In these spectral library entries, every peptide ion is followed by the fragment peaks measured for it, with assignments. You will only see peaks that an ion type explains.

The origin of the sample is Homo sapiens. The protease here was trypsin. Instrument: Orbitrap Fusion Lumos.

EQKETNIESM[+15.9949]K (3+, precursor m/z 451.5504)
129.102 (int. 411) = y1-H2O+,
147.113 (int. 131) = y1+,
185.092 (int. 107) = b3-NH3++,
240.098 (int. 151) = b2-H2O+,
294.147 (int. 107) = y2+,
317.182 (int. 274) = y3-CH4SO+,
359.193 (int. 151) = int(KET),
368.193 (int. 70) = b3-H2O+,
381.180 (int. 792) = y3+,
444.210 (int. 243) = int(NIES),
446.225 (int. 583) = y4-CH4SO+,
492.212 (int. 488) = y4-H2O+,
497.237 (int. 224) = b4-H2O+,
510.223 (int. 1000) = y4+,
516.272 (int. 73) = y9-CH4SO++,
548.271 (int. 68) = y9++,
559.309 (int. 244) = y5-CH4SO+,
598.284 (int. 349) = b5-H2O+,
623.306 (int. 223) = y5+,
673.350 (int. 82) = y6-CH4SO+,
712.327 (int. 569) = b6-H2O+,
730.337 (int. 136) = b6+,
737.350 (int. 69) = y6+
Confidence in the match: 0.99

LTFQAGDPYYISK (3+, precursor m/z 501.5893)
120.081 (int. 402) = imm F,
129.102 (int. 95) = y1-H2O+,
130.086 (int. 47) = y1-NH3+,
136.076 (int. 380) = imm Y,
147.113 (int. 100) = y1+,
173.056 (int. 83) = int(GD),
187.144 (int. 129) = a2+,
197.128 (int. 51) = b2-H2O+,
215.139 (int. 162) = b2+,
216.134 (int. 80) = y2-H2O+,
221.128 (int. 84) = int(TF-CO),
233.128 (int. 211) = int(PY-CO),
234.145 (int. 461) = y2+,
244.093 (int. 105) = int(AGD),
249.122 (int. 34) = int(TF),
249.160 (int. 84) = int(YI-CO),
261.123 (int. 172) = int(PY),
276.134 (int. 343) = int(FQ),
277.155 (int. 41) = int(YI),
299.139 (int. 34) = int(YY-CO),
327.132 (int. 93) = int(YY),
344.197 (int. 150) = b3-H2O+,
347.172 (int. 53) = int(FQA),
347.229 (int. 267) = y3+,
372.152 (int. 100) = int(QAGD),
377.181 (int. 86) = int(TFQ),
385.708 (int. 789) = y6++,
424.187 (int. 311) = int(PYY),
448.219 (int. 48) = int(TFQA),
472.256 (int. 72) = b4-H2O+,
490.266 (int. 274) = b4+,
510.292 (int. 690) = y4+,
537.270 (int. 90) = int(PYYI),
543.291 (int. 41) = b5-H2O+,
561.303 (int. 81) = b5+,
600.313 (int. 37) = b6-H2O+,
624.302 (int. 67) = int(PYYIS),
673.356 (int. 544) = y5+,
715.341 (int. 99) = b7-H2O+,
733.352 (int. 189) = b7+,
770.409 (int. 1000) = y6+,
885.437 (int. 78) = y7+,
942.460 (int. 116) = y8+,
993.467 (int. 39) = b9+,
1013.494 (int. 119) = y9+
Confidence in the match: 0.99